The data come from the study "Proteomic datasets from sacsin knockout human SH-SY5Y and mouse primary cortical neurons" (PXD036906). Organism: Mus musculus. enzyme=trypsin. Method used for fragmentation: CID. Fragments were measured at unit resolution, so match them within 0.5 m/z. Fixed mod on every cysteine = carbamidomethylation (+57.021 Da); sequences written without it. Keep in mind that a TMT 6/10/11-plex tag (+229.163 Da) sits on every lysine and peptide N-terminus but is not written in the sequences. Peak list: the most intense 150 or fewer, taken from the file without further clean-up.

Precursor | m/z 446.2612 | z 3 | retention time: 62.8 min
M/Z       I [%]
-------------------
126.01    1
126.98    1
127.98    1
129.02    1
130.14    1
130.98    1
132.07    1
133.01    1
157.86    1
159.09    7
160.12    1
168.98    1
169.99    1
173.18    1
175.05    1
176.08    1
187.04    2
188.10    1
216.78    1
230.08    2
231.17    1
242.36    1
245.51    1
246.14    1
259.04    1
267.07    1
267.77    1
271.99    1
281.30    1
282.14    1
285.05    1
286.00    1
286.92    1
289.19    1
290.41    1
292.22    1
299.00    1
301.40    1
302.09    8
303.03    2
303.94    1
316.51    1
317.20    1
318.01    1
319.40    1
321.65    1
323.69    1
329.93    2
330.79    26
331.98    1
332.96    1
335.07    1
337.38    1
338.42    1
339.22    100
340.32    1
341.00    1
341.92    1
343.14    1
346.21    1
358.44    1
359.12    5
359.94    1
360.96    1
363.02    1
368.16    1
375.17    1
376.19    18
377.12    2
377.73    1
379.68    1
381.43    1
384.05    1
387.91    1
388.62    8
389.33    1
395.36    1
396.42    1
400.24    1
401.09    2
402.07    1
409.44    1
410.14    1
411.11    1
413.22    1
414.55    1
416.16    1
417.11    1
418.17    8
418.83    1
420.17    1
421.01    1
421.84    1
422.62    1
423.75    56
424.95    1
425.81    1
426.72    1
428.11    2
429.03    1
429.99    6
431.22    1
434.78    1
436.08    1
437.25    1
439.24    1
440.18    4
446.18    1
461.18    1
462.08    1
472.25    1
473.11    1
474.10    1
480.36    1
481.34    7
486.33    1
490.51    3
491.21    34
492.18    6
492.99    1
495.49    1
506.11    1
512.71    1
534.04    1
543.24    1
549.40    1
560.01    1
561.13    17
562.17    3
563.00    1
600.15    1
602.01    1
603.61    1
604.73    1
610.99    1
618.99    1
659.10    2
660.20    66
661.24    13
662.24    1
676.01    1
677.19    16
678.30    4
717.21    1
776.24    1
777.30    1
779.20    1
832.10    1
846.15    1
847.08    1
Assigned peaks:
y1 +K	376.19
y2 +D	491.21
y3 +W	677.19
y3++	339.22
y4++ +V	388.62
b3 +MTV	561.13
b4 +V	660.20
b4++	330.79
b5++ +W	423.75
b6++ +D	481.34
y1-NH3	359.12
p-H2O+++	440.18
imm. W	159.09
y1-NH3 isotope	359.94
y1 isotope	377.12
y2 isotope	492.18
b3 isotope	562.17
b4 isotope	661.24
y3 isotope	678.30
Leading candidate: MTVVWDK
Posterior probability: 95%
Mods: only the fixed ones
Formula: C56[13C]8H103N11[15N]2O15S
Monoisotopic mass: 1335.7626 Da
Mass error: -0.6 ppm
Share of listed intensity explained: 84%
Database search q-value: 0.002
Protein: Dihydropyrimidinase-related protein 1 (Crmp1, P97427)
Order not fixed by the main ion series: M1-V3